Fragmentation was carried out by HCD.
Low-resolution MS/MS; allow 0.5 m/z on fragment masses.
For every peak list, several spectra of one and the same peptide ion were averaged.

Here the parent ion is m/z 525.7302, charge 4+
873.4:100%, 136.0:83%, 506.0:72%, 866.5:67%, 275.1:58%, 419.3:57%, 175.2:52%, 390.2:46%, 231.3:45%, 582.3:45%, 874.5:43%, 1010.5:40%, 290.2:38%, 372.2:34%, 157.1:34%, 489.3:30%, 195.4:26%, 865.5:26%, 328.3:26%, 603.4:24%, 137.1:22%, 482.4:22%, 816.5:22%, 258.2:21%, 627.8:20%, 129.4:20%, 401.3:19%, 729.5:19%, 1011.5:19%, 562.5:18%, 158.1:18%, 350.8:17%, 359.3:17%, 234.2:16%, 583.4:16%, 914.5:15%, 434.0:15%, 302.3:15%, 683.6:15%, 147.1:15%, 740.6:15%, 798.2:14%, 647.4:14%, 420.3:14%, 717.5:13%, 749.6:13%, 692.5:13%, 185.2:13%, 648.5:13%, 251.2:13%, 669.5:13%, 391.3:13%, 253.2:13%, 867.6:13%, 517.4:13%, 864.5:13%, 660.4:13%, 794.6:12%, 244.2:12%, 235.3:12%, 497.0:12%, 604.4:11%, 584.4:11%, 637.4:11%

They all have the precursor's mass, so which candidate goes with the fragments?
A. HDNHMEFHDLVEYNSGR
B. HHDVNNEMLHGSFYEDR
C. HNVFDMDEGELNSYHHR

Answer: B, HHDVNNEMLHGSFYEDR. b and y ions matched in the spectrum: 5 for A, 21 for B and 6 for C.

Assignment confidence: 99%
Fragment matches: 175.2 [y1], 290.2 [y2], 419.3 [y3], 582.3 [y4], 729.5 [y5], 816.5 [y6], 873.4 [y7], 1010.5 [y8], 506.0 [y8++], 562.5 [y9++], 627.8 [y10++], 692.5 [y11++], 749.6 [y12++], 275.1 [b2], 390.2 [b3], 603.4 [b5], 302.3 [b5++], 717.5 [b6], 359.3 [b6++], 157.1 [y1-H2O], 372.2 [b3-H2O], 489.3 [b4 or b8++], 136.0 [Y immonium], 391.3 [b3 13C], 420.3 [y3 13C], 583.4 [y4 13C], 604.4 [b5 13C], 874.5 [y7 13C], 1011.5 [y8 13C]